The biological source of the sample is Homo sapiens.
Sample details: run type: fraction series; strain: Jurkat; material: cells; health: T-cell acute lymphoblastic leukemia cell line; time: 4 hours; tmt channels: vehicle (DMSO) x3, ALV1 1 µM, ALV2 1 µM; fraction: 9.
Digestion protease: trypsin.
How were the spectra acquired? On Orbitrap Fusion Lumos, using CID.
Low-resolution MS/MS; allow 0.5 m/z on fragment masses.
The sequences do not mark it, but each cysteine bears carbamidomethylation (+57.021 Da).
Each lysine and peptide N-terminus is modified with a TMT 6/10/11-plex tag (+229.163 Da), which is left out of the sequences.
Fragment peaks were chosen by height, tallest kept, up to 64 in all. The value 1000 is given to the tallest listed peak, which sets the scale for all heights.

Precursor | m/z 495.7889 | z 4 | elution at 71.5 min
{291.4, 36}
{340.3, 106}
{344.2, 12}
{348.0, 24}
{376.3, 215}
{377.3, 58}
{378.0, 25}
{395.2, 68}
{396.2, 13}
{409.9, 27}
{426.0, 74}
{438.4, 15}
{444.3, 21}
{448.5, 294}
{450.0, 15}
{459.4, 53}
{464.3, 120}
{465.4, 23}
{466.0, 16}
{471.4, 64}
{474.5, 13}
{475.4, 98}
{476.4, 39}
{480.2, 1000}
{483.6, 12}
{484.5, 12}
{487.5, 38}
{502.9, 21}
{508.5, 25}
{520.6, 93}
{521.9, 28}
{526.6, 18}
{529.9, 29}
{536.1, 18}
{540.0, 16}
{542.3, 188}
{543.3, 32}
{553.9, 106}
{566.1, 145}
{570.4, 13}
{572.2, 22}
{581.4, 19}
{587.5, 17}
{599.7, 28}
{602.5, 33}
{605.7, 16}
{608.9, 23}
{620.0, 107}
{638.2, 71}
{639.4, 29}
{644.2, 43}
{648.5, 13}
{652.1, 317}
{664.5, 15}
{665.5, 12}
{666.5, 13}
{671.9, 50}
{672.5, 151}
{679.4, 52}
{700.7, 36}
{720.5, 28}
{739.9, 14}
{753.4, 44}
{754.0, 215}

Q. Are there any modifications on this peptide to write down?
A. Negative.

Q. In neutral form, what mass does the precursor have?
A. Taking the proton mass 1.00728 off the m/z and then multiplying by 4 gives 1979.126 Da.

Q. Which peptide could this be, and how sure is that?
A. TIHLLAHDPDYVK
Match probability: 99%
Not ruled out: none close

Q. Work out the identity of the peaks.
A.
y1+	376.3
b2+	444.3
b10+++	448.5
y2+	475.4
y2+ M+1	476.4
b8++	566.1
b10++	671.9

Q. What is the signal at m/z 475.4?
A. Assignment for m/z 475.4: y2+, i.e. the last 2 residues (VK), charge 1+.

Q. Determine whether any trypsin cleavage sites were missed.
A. Missed cleavages: none.

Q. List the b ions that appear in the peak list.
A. b2, b8 and b10.